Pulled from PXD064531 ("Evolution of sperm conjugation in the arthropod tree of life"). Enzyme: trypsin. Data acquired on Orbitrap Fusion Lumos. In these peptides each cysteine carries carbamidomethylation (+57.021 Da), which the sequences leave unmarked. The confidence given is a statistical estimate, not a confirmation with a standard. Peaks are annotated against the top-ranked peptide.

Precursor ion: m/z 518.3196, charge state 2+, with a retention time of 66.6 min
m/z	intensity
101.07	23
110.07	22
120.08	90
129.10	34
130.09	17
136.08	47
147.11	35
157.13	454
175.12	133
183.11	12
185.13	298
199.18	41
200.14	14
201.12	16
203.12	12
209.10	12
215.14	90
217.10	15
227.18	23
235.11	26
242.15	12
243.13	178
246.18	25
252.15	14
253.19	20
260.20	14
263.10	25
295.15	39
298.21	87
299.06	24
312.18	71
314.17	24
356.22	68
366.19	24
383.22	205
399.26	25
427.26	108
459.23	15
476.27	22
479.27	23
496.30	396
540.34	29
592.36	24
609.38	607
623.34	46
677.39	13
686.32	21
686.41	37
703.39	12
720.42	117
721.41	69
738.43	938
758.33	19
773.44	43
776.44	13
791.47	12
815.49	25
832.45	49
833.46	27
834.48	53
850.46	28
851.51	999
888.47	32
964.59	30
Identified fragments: 175.12 y1 +R, 312.18 y2 +H, 383.22 y3 +A, 496.30 y4 +L, 609.38 y5 +I, 738.43 y6 +E, 851.51 y7 +I, 964.59 y8 +I, 185.13 b2 +AI, 298.21 b3 +I, 427.26 b4 +E, 540.34 b5 +I, 295.15 y2-NH3, 366.19 y3-NH3, 479.27 y4-NH3, 592.36 y5-NH3, 720.42 y6-H2O, 834.48 y7-NH3, 157.13 a2, 399.26 a4, 199.18 int(II-CO), 209.10 int(AH), 215.14 int(IE-CO), 227.18 int(II), 243.13 int(IE), 356.22 int(IIE), 110.07 immonium H
First choice: AIIEILAHR - secure
Formula: C47H82N14O12; Monoisotopic mass: 1034.6237 Da; Intensity explained: 84%; Bonds covered: 8 of 8; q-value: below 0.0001